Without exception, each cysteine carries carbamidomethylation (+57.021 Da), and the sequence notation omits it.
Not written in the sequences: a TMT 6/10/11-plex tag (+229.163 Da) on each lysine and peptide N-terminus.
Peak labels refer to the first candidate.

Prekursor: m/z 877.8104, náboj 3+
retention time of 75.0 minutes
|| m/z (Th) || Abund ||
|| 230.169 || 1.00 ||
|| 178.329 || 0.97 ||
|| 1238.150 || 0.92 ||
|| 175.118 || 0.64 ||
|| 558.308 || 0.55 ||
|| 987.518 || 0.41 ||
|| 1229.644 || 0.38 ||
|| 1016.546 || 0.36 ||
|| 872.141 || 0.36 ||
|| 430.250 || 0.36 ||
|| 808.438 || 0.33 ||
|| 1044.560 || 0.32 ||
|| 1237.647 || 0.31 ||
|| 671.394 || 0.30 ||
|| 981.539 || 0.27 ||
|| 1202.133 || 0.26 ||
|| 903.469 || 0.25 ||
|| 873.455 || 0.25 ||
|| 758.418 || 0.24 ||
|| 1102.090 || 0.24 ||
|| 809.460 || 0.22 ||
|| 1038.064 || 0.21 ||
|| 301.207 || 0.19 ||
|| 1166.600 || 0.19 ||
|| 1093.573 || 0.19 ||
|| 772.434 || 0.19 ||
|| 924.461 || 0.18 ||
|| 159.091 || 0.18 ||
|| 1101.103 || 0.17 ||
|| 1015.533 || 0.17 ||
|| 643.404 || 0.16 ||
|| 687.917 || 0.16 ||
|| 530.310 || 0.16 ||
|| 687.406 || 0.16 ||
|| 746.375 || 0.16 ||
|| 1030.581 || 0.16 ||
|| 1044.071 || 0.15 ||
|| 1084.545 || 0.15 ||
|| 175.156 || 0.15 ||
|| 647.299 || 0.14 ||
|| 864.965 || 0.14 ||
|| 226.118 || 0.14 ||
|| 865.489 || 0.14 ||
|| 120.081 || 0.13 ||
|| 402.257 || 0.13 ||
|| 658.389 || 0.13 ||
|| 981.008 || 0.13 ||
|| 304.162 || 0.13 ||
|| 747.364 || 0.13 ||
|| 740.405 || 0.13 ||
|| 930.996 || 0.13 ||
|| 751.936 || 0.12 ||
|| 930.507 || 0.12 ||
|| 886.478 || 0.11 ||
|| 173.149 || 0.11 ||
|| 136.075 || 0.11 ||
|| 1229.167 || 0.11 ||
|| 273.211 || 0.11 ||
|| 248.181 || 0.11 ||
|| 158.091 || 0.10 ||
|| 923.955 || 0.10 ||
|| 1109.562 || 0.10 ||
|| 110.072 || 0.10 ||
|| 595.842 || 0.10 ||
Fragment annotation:
175.118 y1
304.162 y2
658.389 y5
772.434 y6
903.469 y7
1016.546 y8
687.406 y9 2+
751.936 y10 2+
981.008 y14 2+
301.207 b1
430.250 b2
558.308 b3
671.394 b4
758.418 b5
886.478 b6
1015.533 b7
808.438 b10 2+
864.965 b11 2+
930.507 b12 2+
987.518 b13 2+
1044.071 b14 2+
1229.167 b17 2+
158.091 y1-NH3
740.405 b5-H2O
273.211 a1
402.257 a2
530.310 a3
872.141 prec-NH3 3+
230.169 tag ion
Best candidate: AEQLSQENEKLMNLLQER (0.99)
Modified residues: only the fixed ones
Molecular formula: C106[13C]8H193N29[15N]2O37S
Share of listed intensity explained: 49%
Source protein: Cytospin-B (SPECC1, Q5M775)
Species: Homo sapiens
Measured neutral mass: 2630.409 Da
Order not shown by the fragments: L15-Q16

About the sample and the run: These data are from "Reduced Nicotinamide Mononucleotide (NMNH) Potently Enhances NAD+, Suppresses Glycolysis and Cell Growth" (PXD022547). Sample source (organism): Homo sapiens. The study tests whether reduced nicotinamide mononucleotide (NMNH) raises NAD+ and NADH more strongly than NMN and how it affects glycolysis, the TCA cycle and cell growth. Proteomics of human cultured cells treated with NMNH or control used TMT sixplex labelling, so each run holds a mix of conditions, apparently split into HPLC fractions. Experimental condition: material: cultured cells. Protein cleavage by trypsin. Mass spectrometer: Orbitrap Fusion Lumos. Fragmentation method: HCD.